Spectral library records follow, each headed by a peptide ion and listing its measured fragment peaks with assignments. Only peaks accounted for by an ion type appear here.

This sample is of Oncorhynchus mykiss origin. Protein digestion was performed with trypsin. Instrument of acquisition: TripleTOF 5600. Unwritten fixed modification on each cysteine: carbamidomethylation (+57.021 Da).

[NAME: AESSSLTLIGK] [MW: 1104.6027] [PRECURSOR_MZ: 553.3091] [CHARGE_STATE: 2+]
m/z         norm. int.  ion
204.138     176         y2+
215.140     58          int LT
288.118     58          b3+
317.219     115         y3+
531.347     119         y5+
818.505     117         y8+
905.523     1000        y9+
//
Probability correct: 0.99